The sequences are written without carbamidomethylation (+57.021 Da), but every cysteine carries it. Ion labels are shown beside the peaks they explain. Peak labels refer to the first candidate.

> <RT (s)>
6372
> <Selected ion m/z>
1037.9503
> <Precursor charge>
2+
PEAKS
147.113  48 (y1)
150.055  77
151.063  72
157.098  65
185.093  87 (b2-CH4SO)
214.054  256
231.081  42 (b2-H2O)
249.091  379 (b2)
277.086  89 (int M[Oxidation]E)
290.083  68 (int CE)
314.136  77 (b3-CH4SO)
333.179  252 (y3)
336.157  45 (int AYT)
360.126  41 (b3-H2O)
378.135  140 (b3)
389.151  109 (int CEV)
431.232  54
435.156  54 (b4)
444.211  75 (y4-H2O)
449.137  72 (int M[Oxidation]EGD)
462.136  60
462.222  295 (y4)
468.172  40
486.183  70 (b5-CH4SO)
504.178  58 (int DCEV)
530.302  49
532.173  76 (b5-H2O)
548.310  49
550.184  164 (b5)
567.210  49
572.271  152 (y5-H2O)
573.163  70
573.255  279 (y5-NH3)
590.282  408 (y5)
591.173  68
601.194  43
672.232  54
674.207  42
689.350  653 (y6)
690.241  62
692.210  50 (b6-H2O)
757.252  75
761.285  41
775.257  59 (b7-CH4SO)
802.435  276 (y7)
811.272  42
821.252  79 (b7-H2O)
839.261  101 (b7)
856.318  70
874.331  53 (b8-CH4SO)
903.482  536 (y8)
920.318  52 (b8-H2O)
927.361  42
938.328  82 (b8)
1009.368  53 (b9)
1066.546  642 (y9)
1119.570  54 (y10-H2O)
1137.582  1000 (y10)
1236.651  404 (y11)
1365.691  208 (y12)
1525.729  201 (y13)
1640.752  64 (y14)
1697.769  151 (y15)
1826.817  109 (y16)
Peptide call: TM[Oxidation]EGDCEVAYTIVQEGEK [99%]
Elemental formula: C85H135N21O35S2
Intensity explained: 85%
Bonds covered: 15 of 17
Observed mass: 2073.886 Da
Order not shown by the fragments: T1-M2, G16-E17

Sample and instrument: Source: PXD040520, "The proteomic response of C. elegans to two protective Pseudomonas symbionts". Derived from Caenorhabditis elegans. Sample details: material: whole body; genotype: wild type; treatment: Pseudomonas lurida MYb11; time: 12 h post L4 (young adult); medium: peptone-free medium plates. For digestion, trypsin was used. Run on Orbitrap Fusion Lumos, fragmented with HCD.